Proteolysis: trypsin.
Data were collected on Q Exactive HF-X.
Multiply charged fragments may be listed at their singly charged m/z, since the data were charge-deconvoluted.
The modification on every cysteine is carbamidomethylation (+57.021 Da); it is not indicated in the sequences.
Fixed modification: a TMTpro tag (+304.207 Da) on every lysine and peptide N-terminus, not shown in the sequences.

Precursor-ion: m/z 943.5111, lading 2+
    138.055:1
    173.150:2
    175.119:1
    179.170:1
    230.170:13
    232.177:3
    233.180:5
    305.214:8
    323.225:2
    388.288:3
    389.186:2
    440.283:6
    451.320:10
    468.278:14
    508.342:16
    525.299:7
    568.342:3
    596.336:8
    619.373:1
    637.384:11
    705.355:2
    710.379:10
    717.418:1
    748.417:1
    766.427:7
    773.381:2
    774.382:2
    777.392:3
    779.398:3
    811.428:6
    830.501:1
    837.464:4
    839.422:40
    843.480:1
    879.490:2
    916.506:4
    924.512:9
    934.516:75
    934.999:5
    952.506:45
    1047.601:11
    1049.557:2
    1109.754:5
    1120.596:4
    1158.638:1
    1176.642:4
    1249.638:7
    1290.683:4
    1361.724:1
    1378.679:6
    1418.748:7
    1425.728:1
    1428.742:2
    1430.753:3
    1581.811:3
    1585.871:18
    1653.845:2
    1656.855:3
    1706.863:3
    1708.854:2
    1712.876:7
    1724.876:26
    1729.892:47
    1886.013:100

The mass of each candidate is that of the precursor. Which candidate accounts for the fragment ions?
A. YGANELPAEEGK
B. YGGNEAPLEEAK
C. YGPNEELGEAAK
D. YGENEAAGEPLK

A
Number of matched b and y ions: 21 for A, 5 for B, 5 for C and 5 for D.

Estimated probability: 99%
Matched peaks: 451.32 is y1, 508.34 is y2, 637.38 is y3, 766.43 is y4, 837.46 is y5, 934.52 is y6, 1047.60 is y7, 1176.64 is y8, 1290.68 is y9, 1361.72 is y10, 1418.75 is y11, 468.28 is b1, 525.30 is b2, 596.34 is b3, 710.38 is b4, 839.42 is b5, 952.51 is b6, 1049.56 is b7, 1120.60 is b8, 1249.64 is b9, 1378.68 is b10, 619.37 is y3-H2O, 748.42 is y4-H2O, 916.51 is y6-H2O, 1158.64 is y8-H2O, 440.28 is a1, 568.34 is a3, 811.43 is a5, 924.51 is a6, 935.00 is precursor-NH3++, 1886.01 is precursor, 305.21 is tag ion